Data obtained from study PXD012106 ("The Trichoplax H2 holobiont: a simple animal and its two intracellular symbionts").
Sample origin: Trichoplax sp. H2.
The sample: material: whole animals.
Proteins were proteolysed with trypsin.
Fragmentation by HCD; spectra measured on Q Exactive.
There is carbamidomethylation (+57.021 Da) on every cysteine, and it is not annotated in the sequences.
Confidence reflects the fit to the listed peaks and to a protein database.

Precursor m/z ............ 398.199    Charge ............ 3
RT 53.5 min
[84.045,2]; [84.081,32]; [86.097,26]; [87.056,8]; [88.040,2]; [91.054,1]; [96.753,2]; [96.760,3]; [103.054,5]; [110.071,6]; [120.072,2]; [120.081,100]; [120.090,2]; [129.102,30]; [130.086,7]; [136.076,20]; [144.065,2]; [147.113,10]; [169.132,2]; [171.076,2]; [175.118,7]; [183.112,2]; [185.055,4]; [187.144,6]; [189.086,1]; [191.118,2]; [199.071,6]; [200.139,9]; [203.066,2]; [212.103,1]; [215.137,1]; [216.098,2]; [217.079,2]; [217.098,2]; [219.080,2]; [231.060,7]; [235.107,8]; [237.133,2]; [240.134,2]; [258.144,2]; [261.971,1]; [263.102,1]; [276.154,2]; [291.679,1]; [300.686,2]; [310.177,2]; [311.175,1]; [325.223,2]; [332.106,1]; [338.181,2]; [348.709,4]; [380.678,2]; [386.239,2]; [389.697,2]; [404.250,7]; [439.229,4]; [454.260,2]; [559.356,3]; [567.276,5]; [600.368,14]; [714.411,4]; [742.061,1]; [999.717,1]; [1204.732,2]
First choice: FDDTNPVKEK - very strong
Bond coverage: 6 of 9
From protein: Glutamyl-tRNA synthetase (TRIADDRAFT_54976, B3RQG2)
Neutral mass: 1191.575 Da
Interpreted peaks: 84.045 immonium E-H2O; 84.081 immonium K-NH3; 87.056 immonium N; 88.040 immonium D; 120.081 immonium F; 129.102 y1-H2O; 130.086 y1-NH3; 147.113 y1; 189.086 internal-DT-CO; 199.071 internal-DT-H2O; 203.066 internal-DD-CO; 212.103 internal-NP; 216.098 internal-TN; 217.079 internal-DT; 231.060 internal-DD; 235.107 a2; 258.144 y2-H2O; 263.102 b2; 276.154 y2; 291.679 y5-H2O^2+; 300.686 y5^2+; 325.223 internal-PVK; 332.106 internal-DDT; 386.239 y3-H2O; 404.250 y3; 454.260 internal-PVKE; 600.368 y5; 714.411 y6